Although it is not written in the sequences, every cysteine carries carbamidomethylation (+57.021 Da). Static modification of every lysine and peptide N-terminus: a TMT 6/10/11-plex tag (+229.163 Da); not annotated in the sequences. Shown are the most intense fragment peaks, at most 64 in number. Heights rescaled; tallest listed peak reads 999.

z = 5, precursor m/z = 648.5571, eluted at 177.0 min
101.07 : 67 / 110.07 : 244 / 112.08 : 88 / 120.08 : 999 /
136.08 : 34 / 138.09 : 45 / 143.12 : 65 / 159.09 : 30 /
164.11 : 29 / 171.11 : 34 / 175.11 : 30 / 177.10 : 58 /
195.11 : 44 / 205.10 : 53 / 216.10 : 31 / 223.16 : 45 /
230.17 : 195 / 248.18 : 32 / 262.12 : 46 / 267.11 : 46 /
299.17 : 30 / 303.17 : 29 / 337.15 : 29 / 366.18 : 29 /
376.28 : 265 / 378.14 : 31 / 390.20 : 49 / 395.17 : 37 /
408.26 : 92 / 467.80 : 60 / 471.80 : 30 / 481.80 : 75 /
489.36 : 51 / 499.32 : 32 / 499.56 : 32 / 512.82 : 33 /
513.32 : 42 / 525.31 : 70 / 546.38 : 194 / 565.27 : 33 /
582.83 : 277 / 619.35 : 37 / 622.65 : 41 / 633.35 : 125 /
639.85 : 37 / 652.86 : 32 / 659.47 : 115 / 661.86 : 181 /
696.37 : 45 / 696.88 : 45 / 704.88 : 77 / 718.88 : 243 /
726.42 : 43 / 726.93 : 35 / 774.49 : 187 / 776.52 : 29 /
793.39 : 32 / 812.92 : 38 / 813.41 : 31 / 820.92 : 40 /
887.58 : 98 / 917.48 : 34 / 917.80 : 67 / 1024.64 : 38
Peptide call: KNNFSDTGNFGFGIQEHIDLGIK (99%)
Modifications: only the fixed ones | Formula: C138[13C]12H231N34[15N]3O42 | Calculated mass: 3237.7391 Da | Share of listed intensity explained: 78% | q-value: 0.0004 | Protein match: Large ribosomal subunit protein uL5 (Rpl11, Q9CXW4) | Residues: 96-118 | Taxon: Mus musculus | Neutral mass: 3237.749 Da
Peak labels: Imm-Q 101.07 | Imm-H 110.07 | Imm-F 120.08 | int(GI-CO) 143.12 | int(GI) 171.11 | int(FG-CO) 177.10 | int(FG) 205.10 | intact tag 230.17 | int(NF) 262.12 | int(EH) 267.11 | int(GIQ) 299.17 | int(HID) 366.18 | y1 376.28 | int(QEH) 395.17 | b3²⁺ 408.26 | b4²⁺ 481.80 | y2 489.36 | y7²⁺ 512.82 | y7²⁺ isotope 513.32 | b5²⁺ 525.31 | y3 546.38 | b6²⁺ 582.83 | b7²⁺ 633.35 | b8-H2O²⁺ 652.86 | y4 659.47 | b8²⁺ 661.86 | b9²⁺ 718.88 | y11²⁺ 726.42 | y5 774.49 | b11²⁺ 820.92 | y6 887.58 | b21³⁺ 917.48 | b21³⁺ isotope 917.80 | y7 1024.64

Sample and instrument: The sample was taken from Mus musculus. Recorded for this sample: strain: C3H/10T1/2; material: cell lysate; extract: 4xS1m aptamer RNA pulldown, RNase A eluate. The protease here was trypsin. Mass spectrometer: LTQ Orbitrap Elite. Fragmentation method: HCD.